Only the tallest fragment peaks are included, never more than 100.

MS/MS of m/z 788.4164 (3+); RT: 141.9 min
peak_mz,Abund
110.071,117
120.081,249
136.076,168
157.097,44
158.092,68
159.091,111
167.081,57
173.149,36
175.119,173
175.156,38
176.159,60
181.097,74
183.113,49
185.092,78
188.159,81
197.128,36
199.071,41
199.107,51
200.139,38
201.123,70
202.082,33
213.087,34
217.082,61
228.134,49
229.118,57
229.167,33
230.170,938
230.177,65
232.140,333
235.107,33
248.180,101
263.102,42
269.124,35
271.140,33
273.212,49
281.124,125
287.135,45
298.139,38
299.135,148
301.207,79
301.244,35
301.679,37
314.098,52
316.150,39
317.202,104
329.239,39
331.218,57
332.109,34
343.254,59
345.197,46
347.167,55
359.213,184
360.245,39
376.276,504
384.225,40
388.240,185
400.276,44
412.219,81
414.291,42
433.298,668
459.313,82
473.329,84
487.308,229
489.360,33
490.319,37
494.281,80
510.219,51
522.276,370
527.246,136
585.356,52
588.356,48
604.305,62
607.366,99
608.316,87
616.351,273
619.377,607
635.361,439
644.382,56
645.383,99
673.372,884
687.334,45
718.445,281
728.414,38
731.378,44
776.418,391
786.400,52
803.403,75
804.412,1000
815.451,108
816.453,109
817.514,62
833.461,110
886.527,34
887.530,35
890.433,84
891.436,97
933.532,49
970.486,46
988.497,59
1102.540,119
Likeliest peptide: (tmt)-SAVEGMPSNLDSEVVWGK(tmt)
P(correct): 99%
Modifications: a TMT 6/10/11-plex tag on the N-terminus and a TMT 6/10/11-plex tag on K18
Calculated mass: 2362.2244 Da
Share of listed intensity explained: 61%
Bonds covered: 13 of 17
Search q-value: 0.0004
Observed mass: 2362.227 Da
Order not shown by the fragments: P7-S8, L10-E13
Peak labels: 157.10 int PS-CO | 159.09 imm. W | 167.08 int PS-H2O | 185.09 int PS | 199.07 int SE-H2O | 200.14 int NL-CO | 201.12 int VE-CO | 202.08 int SN | 217.08 int SE | 228.13 int NL | 229.12 int VE | 230.17 cleaved tag | 281.12 int PSN-H2O | 298.14 int LDS-H2O | 299.14 int PSN | 301.68 y(3)-NH3++ | 314.10 int DSE-H2O | 316.15 int LDS | 317.20 b(1) | 332.11 int DSE | 360.25 a(2) | 376.28 y(1) | 388.24 b(2) | 412.22 int PSNL | 433.30 y(2) | 459.31 a(3) | 487.31 b(3) | 527.25 int PSNLD | 588.36 a(4) | 616.35 b(4) | 619.38 y(3) | 673.37 b(5) | 718.45 y(4) | 776.42 a(6) | 786.40 b(6)-H2O | 804.41 b(6) | 817.51 y(5) | 970.49 b(8)-H2O | 988.50 b(8) | 1102.54 b(9)
Likely interfering peptide: (tmt)-EYIPTVFDNYSAQSAVDGR [z=3] - 175.12 y(1) | 232.14 y(2) | 347.17 y(3) | 522.28 b(2) | 604.31 y(6) | 635.36 b(3) | 803.40 y(8) | 833.46 b(5) | 890.43 y(9)

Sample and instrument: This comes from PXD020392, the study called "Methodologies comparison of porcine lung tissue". The sample material stems from Sus scrofa domesticus. Recorded for this sample: material: lung tissue; tmt mix: control and hydrogen sulfide inhalation lung samples; fraction: fraction 4. The protein sample was treated with trypsin for digestion. Acquisition details: instrument Orbitrap Fusion Lumos, fragmentation HCD.